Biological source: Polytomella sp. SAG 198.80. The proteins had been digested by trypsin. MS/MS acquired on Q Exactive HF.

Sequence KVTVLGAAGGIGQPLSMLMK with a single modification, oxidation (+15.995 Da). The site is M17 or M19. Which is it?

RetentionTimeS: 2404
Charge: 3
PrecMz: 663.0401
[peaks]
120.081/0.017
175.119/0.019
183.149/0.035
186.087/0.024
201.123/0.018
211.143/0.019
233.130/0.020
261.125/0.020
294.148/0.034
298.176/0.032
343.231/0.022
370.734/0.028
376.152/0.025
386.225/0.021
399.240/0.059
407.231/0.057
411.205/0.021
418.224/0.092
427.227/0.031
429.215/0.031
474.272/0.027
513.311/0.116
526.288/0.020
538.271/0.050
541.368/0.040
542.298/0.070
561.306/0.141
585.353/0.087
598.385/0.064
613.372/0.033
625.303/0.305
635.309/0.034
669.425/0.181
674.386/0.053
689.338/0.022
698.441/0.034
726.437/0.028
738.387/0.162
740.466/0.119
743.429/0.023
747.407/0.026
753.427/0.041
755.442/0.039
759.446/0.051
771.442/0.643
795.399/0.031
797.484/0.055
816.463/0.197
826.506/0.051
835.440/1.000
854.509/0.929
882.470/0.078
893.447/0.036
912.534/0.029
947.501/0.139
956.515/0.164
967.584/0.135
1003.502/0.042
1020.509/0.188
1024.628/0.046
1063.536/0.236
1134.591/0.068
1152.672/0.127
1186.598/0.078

M19 is the site: KVTVLGAAGGIGQPLSMLM[Oxidation]K. Fits M19, not M17: y(2) at 294.148 and y(3) at 407.231.

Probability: 0.98
Interpreted peaks:
* 294.148 = y(2) +M[Oxidation]K
* 407.231 = y(3) +L
* 538.271 = y(4) +M
* 625.303 = y(5) +S
* 738.387 = y(6) +L
* 835.440 = y(7) +P
* 418.224 = y(7)²⁺
* 1020.509 = y(9) +GQ
* 541.368 = b(5)
* 598.385 = b(6) +G
* 669.425 = b(7) +A
* 740.466 = b(8) +A
* 370.734 = b(8)²⁺
* 797.484 = b(9) +G
* 854.509 = b(10) +G
* 967.584 = b(11) +I
* 1152.672 = b(13) +GQ
* 343.231 = y(3)-CH4SO
* 474.272 = y(4)-CH4SO
* 261.125 = y(4)-NH3²⁺
* 561.306 = y(5)-CH4SO
* 674.386 = y(6)-CH4SO
* 771.442 = y(7)-CH4SO
* 386.225 = y(7)-CH4SO²⁺
* 956.515 = y(9)-CH4SO
* 1003.502 = y(9)-NH3
* 211.143 = b(2)-NH3
* 826.506 = a(10)
* 186.087 = int GQ
* 201.123 = int VT
* 298.176 = int PLS
* 429.215 = int PLSM
* 542.298 = int PLSML
* 689.338 = int PLSMLM[Oxidation]